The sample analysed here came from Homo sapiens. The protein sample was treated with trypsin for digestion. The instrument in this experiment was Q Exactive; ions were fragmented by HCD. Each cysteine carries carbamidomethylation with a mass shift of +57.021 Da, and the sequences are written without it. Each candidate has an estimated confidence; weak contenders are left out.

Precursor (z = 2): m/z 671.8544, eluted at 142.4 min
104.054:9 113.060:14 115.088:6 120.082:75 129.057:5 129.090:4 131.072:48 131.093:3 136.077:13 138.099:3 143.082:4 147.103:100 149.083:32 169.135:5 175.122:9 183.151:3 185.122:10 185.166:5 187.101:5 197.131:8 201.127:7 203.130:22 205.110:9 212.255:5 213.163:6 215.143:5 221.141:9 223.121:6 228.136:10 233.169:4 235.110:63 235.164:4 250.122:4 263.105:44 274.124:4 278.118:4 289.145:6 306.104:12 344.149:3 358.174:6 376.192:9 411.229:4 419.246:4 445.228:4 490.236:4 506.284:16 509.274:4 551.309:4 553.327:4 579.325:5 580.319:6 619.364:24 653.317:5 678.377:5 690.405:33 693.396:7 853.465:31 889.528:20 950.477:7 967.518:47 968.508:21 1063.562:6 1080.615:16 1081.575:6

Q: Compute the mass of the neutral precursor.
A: M = (m/z − 1.00728) × 2 = 1341.694 Da.

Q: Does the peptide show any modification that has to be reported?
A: No, nothing to report.

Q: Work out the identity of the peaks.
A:
ion	m/z
y1 +R	175.122
y3 +LM	419.246
y4 +S	506.284
y5 +L	619.364
y6 +A	690.405
y7 +Y	853.465
y8 +N	967.518
y9 +L	1080.615
b2 +DF	263.105
b3 +L	376.192
b4 +N	490.236
y8-NH3	950.477
y9-NH3	1063.562
b3-H2O	358.174
a2	235.110
int(LS)	201.127
int(LN)	228.136
int(NY-CO)	250.122
int(NY)	278.118
imm(M)	104.054
imm(F)	120.082
imm(Y)	136.077

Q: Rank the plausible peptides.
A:
1. DFLNYALSLMR, probability 0.99

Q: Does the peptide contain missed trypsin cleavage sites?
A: No site was missed.

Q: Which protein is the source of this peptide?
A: E3 ubiquitin-protein ligase UBR5 (UBR5, O95071), residues 1916 to 1926.

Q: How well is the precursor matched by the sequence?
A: The theoretical value, m/z 671.8448, yields a relative error of +14.2 ppm.